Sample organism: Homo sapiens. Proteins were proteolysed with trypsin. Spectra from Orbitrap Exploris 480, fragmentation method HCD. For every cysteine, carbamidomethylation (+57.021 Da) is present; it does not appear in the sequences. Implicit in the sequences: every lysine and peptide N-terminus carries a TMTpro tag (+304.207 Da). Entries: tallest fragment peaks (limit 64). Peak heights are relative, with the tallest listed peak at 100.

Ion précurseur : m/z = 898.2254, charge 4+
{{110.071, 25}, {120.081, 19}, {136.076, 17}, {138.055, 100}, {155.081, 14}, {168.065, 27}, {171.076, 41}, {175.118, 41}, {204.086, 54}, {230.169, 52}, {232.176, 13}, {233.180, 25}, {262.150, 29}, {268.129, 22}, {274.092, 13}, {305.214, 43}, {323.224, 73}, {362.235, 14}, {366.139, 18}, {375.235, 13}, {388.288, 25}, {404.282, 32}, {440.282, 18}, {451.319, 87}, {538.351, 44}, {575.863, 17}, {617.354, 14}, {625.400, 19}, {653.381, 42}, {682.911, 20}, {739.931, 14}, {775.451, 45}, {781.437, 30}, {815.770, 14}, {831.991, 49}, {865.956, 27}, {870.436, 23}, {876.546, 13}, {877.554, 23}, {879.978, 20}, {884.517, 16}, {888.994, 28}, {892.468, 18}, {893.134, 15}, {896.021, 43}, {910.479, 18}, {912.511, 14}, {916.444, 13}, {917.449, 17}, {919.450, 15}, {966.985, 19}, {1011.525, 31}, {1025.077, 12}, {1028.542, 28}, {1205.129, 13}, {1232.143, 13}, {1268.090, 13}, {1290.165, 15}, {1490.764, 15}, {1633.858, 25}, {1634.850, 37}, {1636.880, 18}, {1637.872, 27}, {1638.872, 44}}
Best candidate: VQWKVDNALQSGNSQESVTEQDSK, 99%
Mods: only the fixed ones; Elemental formula: C135[13C]21H252N36[15N]6O53; Monoisotopic mass: 3588.8842 Da; Precursor mass error: -3.2 ppm
Assignments: 305.214 whole tag, 404.282 b1, 451.319 y1, 538.351 y2, 575.863 b4++, 625.400 b5++, 653.381 y3, 682.911 b6++, 739.931 b7++, 775.451 b8++, 781.437 y4, 831.991 b9++, 892.468 y5-H2O, 896.021 b10++, 910.479 y5, 1011.525 y6, 1025.077 b13++, 1232.143 b17-NH3++